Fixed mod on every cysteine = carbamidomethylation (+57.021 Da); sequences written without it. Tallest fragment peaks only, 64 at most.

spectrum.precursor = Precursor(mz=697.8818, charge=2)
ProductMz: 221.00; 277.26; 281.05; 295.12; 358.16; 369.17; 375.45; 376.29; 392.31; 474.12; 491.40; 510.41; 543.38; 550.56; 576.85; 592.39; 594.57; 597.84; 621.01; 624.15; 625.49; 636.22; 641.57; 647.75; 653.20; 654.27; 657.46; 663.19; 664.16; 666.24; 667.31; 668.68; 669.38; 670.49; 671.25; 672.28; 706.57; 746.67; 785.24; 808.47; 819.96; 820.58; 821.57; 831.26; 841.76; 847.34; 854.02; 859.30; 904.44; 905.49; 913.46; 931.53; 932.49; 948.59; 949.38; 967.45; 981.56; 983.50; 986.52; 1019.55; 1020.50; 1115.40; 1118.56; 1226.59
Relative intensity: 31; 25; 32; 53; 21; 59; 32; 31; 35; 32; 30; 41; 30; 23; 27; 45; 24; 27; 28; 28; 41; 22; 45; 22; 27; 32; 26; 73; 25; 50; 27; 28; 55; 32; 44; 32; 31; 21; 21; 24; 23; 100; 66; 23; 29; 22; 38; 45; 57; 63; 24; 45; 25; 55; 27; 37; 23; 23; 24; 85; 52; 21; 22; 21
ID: EFVAQNNTVQIK[+4.0251]
How sure: confident, 99%
Modifications: a SILAC label on K12
Formula: C61H95[2H]4N17O20
Error: -0.9 ppm
Cleavages seen: 8 of 11
Source protein: Protein VAC14 homolog (VAC14, Q08AM6)
Location: 39-50
Assignments:
392.31: y3
491.40: y4
592.39: y5
706.57: y6
820.58: y7
948.59: y8
1019.55: y9
510.41: y9++
1118.56: y10
277.26: b2
904.44: b8
358.16: b3-H2O
986.52: b9-NH3
1226.59: b11-H2O
821.57: y7 iso1
1020.50: y9 iso1

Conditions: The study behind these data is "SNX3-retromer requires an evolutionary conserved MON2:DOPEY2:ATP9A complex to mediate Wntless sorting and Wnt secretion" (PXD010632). The sample was prepared from Homo sapiens. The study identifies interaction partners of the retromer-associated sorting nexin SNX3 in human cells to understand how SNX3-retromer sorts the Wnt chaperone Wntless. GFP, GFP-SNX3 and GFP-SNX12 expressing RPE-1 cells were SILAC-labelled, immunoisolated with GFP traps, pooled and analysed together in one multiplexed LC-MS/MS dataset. Digestion: trypsin. Fragmentation: CID; instrument: LTQ Orbitrap Velos. MS2 resolution: low (0.5 m/z tolerance).